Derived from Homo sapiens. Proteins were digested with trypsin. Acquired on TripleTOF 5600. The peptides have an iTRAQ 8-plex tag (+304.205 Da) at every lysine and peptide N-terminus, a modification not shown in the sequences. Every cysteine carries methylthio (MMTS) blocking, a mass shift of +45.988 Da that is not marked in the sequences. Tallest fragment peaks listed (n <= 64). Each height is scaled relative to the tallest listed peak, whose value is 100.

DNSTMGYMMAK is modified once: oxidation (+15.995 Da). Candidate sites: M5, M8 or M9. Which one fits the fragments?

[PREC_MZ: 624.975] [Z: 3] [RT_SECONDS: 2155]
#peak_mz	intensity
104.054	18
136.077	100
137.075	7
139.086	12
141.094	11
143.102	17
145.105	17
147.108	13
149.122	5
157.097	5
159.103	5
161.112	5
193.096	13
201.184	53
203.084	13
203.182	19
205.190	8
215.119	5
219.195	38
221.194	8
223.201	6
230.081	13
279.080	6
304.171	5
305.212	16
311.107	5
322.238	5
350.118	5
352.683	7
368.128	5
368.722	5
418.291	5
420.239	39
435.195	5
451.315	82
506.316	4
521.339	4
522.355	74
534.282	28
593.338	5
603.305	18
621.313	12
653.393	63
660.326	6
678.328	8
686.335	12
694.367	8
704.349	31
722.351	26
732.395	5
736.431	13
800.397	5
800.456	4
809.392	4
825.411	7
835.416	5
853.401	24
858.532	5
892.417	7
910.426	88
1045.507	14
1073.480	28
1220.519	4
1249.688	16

When tested against y3 at 653.393 and b8 at 1220.519, the placement at M8 holds and the placement at M9 does not. M8 accounts for b5 at 853.401, b6 at 910.426 and b7 at 1073.480, which M5 cannot do. M8 bears the modification, and the peptide is DNSTMGYM(ox)MAK.

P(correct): 0.99
Fragment ions: Imm-M = 104.054, Imm-Y = 136.077, MA internal = 203.084, M(ox)M internal = 279.080, cleaved tag = 305.212, YM(ox) internal = 311.107, M(ox)MA internal = 350.118, GYM(ox) internal = 368.128, b1 = 420.239, y1 = 451.315, y2 = 522.355, b2 = 534.282, b3-H2O = 603.305, b3 = 621.313, y3 = 653.393, a4 = 694.367, b4-H2O = 704.349, b4 = 722.351, y4-CH4SO = 736.431, a5 = 825.411, b5 = 853.401, b6-H2O = 892.417, b6 = 910.426, b7 = 1073.480, b8 = 1220.519